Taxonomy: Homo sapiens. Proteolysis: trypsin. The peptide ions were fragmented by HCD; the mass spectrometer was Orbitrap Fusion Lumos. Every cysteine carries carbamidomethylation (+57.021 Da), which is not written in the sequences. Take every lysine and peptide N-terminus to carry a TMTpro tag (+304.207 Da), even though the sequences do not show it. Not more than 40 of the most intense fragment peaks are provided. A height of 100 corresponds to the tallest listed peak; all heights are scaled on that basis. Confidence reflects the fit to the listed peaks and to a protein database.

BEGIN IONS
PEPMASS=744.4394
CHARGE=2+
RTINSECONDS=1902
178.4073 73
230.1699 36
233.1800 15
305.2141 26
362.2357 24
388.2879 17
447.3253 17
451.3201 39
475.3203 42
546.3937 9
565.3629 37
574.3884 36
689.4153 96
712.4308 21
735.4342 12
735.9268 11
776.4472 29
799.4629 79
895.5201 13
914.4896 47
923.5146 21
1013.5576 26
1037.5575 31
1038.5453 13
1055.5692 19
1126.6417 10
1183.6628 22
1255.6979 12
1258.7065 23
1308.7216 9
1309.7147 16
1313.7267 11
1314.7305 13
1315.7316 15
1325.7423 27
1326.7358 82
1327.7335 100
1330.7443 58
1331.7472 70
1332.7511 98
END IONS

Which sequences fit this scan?
GLVDSFNK
Match confidence: 0.99

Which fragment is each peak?
y1 = 451.3201, y2 = 565.3629, y3 = 712.4308, y4 = 799.4629, y5 = 914.4896, y6 = 1013.5576, y7 = 1126.6417, b1 = 362.2357, b2 = 475.3203, b3 = 574.3884, b4 = 689.4153, b5 = 776.4472, b6 = 923.5146, b7 = 1037.5575, a2 = 447.3253, a3 = 546.3937, a6 = 895.5201, p-H2O++ = 735.4342, p-NH3++ = 735.9268, intact tag = 305.2141

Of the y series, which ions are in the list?
y1, y2, y3, y4, y5, y6 and y7.

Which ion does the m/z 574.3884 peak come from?
You are looking at b3 at m/z 574.3884, which corresponds to the first 3 residues (GLV), charge 1+.

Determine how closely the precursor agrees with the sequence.
Using the theoretical m/z of 744.4393, one obtains an error of +0.1 ppm.

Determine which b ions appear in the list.
b1, b2, b3, b4, b5, b6 and b7.